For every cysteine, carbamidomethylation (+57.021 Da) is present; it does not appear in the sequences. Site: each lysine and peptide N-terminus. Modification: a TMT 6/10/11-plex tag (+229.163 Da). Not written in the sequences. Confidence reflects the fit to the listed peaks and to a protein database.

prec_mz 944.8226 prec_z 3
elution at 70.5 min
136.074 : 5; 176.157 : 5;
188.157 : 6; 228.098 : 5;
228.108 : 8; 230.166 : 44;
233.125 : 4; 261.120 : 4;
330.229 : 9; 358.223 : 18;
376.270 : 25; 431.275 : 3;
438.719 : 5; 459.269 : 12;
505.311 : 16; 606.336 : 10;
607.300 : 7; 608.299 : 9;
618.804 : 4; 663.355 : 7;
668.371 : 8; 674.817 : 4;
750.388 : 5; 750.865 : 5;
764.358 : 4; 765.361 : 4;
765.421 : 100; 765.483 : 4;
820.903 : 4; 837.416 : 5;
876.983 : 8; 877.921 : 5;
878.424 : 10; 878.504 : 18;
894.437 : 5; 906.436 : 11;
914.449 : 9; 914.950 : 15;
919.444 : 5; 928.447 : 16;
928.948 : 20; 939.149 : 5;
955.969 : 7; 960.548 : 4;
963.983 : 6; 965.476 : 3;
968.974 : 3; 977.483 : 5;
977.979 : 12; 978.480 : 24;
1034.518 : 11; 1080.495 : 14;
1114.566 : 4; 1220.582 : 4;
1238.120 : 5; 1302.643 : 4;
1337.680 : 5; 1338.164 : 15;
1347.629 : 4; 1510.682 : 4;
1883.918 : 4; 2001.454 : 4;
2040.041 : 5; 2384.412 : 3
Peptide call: QTFGSSGADRQYLNTVIPYEK
Estimated confidence: 99%
Lower-ranked matches: none
Modifications: only the fixed ones; Formula: C121[13C]8H200N30[15N]2O39; Calculated mass: 2831.4860 Da; Precursor mass error: -14.1 ppm; Matched intensity: 75%; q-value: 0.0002; Measured neutral mass: 2831.446 Da; Residues the ladder does not order: Q11-Y12
Labelled peaks:
136.074 : 5 "immonium Y"; 176.157 : 5 "unknown";
188.157 : 6 "unknown"; 228.098 : 5 "unknown";
228.108 : 8 "unknown"; 230.166 : 44 "cleaved tag";
233.125 : 4 "int PY-CO"; 261.120 : 4 "int PY";
330.229 : 9 "a1"; 358.223 : 18 "b1";
376.270 : 25 "y1"; 431.275 : 3 "a2";
438.719 : 5 "unknown"; 459.269 : 12 "b2";
505.311 : 16 "y2"; 606.336 : 10 "b3";
607.300 : 7 "unknown"; 608.299 : 9 "unknown";
618.804 : 4 "b10(2+)"; 663.355 : 7 "b4";
668.371 : 8 "y3"; 674.817 : 4 "unknown";
750.388 : 5 "b5"; 750.865 : 5 "unknown";
764.358 : 4 "b12(2+)"; 765.361 : 4 "unknown";
765.421 : 100 "y4"; 765.483 : 4 "unknown";
820.903 : 4 "b13(2+)"; 837.416 : 5 "b6";
876.983 : 8 "y12(2+)"; 877.921 : 5 "b14(2+)";
878.424 : 10 "b14(2+) 13C"; 878.504 : 18 "y5";
894.437 : 5 "b7"; 906.436 : 11 "unknown";
914.449 : 9 "unknown"; 914.950 : 15 "unknown";
919.444 : 5 "b15-H2O(2+)"; 928.447 : 16 "b15(2+)";
928.948 : 20 "b15(2+) 13C"; 939.149 : 5 "prec-NH3(3+)";
955.969 : 7 "unknown"; 960.548 : 4 "y6-NH3";
963.983 : 6 "unknown"; 965.476 : 3 "b8";
968.974 : 3 "b16-H2O(2+)"; 977.483 : 5 "unknown";
977.979 : 12 "b16(2+)"; 978.480 : 24 "b16(2+) 13C";
1034.518 : 11 "b17(2+)"; 1080.495 : 14 "b9";
1114.566 : 4 "unknown"; 1220.582 : 4 "b20-NH3(2+)";
1238.120 : 5 "y20(2+)"; 1302.643 : 4 "unknown";
1337.680 : 5 "unknown"; 1338.164 : 15 "unknown";
1347.629 : 4 "b11-NH3"; 1510.682 : 4 "b12-NH3";
1883.918 : 4 "unknown"; 2001.454 : 4 "unknown";
2040.041 : 5 "unknown"; 2384.412 : 3 "unknown"

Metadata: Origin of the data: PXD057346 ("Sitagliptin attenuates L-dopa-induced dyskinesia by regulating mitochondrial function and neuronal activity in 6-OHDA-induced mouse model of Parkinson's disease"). The origin of the sample is Mus musculus. Recorded for this sample: run type: fraction series; material: striatum; mixed conditions: vehicle + L-dopa and sitagliptin + L-dopa; fraction: fraction 07. Proteins were subjected to digestion with trypsin. Spectra were recorded on Orbitrap Exploris 240 using HCD fragmentation.